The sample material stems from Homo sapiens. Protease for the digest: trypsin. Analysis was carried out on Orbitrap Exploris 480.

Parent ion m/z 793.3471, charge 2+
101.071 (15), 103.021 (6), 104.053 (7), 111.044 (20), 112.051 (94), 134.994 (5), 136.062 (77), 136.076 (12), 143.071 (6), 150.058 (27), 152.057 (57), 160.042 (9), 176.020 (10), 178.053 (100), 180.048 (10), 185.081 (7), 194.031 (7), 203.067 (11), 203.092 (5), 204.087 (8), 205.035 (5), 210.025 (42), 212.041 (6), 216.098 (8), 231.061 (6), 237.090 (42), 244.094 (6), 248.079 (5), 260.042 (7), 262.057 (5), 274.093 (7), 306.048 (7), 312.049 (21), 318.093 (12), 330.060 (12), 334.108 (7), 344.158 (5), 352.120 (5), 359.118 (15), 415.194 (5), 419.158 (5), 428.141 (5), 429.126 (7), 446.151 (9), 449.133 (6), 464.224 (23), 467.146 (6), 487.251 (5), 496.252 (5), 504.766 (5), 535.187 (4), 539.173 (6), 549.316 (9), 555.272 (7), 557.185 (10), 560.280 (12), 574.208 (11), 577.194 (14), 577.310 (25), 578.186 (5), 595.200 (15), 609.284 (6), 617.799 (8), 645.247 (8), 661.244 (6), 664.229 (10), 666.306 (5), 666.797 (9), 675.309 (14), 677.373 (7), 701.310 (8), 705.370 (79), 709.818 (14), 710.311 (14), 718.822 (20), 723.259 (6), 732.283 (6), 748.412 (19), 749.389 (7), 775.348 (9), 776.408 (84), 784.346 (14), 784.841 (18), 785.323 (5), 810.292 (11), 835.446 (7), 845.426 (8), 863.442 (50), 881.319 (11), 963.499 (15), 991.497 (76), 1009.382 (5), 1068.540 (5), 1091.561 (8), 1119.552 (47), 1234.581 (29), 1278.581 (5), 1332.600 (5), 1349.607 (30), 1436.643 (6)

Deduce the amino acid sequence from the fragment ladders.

The neutral mass is 1584.680 Da for the 2+ precursor at m/z 793.3471.

The y ions, taken from the C-terminus, build up from water plus a proton (19.018):
y1 150.058: +131.040 = M
y2 237.090: +87.032 = S
y3 352.120: +115.030 = D
y4 467.146: +115.026 = D
y5 595.200: +128.054 = Q
y6 723.259: +128.059 = Q
y7 810.292: +87.033 = S
y8 881.319: +71.027 = A
y9 1009.382: +128.063 = Q
y11 1278.581: +269.199 = a gap that may be L/I + R (this step gives no order)
Difference between MH+ and the last y ion: 307.11 = a gap that may be C(+57.02) + F (this step gives no order)

Start at 1.007 (a proton) and follow the b series from the N-terminus:
b? 464.224: +463.217 = an unresolved gap
b? 577.310: +113.086 = L/I
b? 705.370: +128.060 = Q
b? 776.408: +71.038 = A
b? 863.442: +87.034 = S
b? 991.497: +128.055 = Q
b? 1119.552: +128.055 = Q
b? 1234.581: +115.029 = D
b? 1349.607: +115.026 = D
b? 1436.643: +87.036 = S
MH+ less water exceeds the last b ion by 131.03, corresponding to M

Given the precursor mass, the b ion at 464.224 and the y ion at 1278.581 break bonds that are 156.11 apart: R

These steps get as far as (307.11 Da)RLQASQQDDSM, leaving the gaps open. Mass does not tell L from I, so L stands for either.

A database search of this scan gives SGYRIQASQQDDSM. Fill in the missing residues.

Gap 307.11 -> SGY (307.117)
Calculated mass 1584.684 Da; observed 1584.680 Da.

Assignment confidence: 99%
Fragment ions: imm(Q) 101.071 | imm(M) 104.053 | imm(Y) 136.076 | y(1) 150.058 | int. DS 203.067 | int. SQ 216.098 | int. DD 231.061 | y(2) 237.090 | int. QD 244.094 | int. DDS 318.093 | y(3)-H2O 334.108 | int. SQQ 344.158 | y(3) 352.120 | int. QDD 359.118 | int. QASQ 415.194 | int. QDDS 446.151 | y(4)-H2O 449.133 | b(4) 464.224 | y(4) 467.146 | b(9)-H2O²⁺ 487.251 | b(9)²⁺ 496.252 | a(5) 549.316 | b(10)²⁺ 560.280 | y(5)-H2O 577.194 | b(5) 577.310 | y(5)-NH3 578.186 | y(5) 595.200 | b(11)-NH3²⁺ 609.284 | b(11)²⁺ 617.799 | b(12)-H2O²⁺ 666.306 | b(12)-NH3²⁺ 666.797 | b(12)²⁺ 675.309 | a(6) 677.373 | b(6) 705.370 | b(13)-H2O²⁺ 709.818 | b(13)-NH3²⁺ 710.311 | b(13)²⁺ 718.822 | y(6) 723.259 | a(7) 748.412 | b(7) 776.408 | parent-H2O²⁺ 784.346 | parent-NH3²⁺ 784.841 | y(7) 810.292 | a(8) 835.446 | b(8)-H2O 845.426 | b(8) 863.442 | y(8) 881.319 | a(9) 963.499 | b(9) 991.497 | y(9) 1009.382 | a(10) 1091.561 | b(10) 1119.552 | b(11) 1234.581 | y(11) 1278.581 | b(12)-NH3 1332.600 | b(12) 1349.607 | b(13) 1436.643